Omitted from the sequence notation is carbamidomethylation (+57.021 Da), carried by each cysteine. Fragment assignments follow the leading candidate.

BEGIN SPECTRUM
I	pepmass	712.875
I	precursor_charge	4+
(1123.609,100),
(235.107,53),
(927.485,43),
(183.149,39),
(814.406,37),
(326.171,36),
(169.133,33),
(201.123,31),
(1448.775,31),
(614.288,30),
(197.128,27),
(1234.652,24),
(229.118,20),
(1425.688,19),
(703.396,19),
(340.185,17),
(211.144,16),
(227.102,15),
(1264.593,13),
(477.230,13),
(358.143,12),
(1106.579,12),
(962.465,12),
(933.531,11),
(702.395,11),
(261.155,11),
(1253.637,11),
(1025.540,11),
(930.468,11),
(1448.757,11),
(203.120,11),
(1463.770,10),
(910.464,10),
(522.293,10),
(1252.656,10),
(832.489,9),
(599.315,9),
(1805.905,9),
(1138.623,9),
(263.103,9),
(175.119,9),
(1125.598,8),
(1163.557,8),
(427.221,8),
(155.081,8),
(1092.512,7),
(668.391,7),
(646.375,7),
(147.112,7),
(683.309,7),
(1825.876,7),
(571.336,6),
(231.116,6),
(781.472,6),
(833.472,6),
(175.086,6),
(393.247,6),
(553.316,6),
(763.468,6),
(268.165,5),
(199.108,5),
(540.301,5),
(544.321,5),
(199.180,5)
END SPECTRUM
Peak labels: y1 (147.11), y2 (261.16), y4 (477.23), y5 (614.29), y7 (814.41), y8 (927.49), y10 (1123.61), y11 (1252.66), y13 (1448.78), y16 (1805.91), b2 (263.10), b9++ (522.29), y8-NH3 (910.46), y10-NH3 (1106.58), y11-H2O (1234.65), a2 (235.11), int PV-CO (169.13), int PI-CO (183.15), int PV (197.13), int PE-CO (199.11), int SI (201.12), int PI (211.14), int PE (227.10), int VE (229.12), int PVE (326.17), int PIE (340.19), int PEM (358.14), int PIES (427.22), int PIESI (540.30), int PEMPVE (683.31)
Matches:
  DFPIESIKLPEMPVEPVLTVHSENK [strong]
Modified residues: none | Elemental formula: C129H206N30O40S | Bond coverage: 11 of 24 | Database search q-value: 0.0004 | Stretches of unproven order: D1-F2, P3-L9, P10-M12, P13-V14, P16-V17, T19-V20, S22-E23

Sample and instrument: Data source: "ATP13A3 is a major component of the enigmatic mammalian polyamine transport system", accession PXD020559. The sample analysed here came from Cricetulus griseus. Sample conditions: strain: CHO cells; material: cells; extract: membrane fraction. Proteins were digested with trypsin. Recorded on Q Exactive HF. These are deconvoluted peaks, so an ion of higher charge, the precursor included, can appear at its 1+ m/z.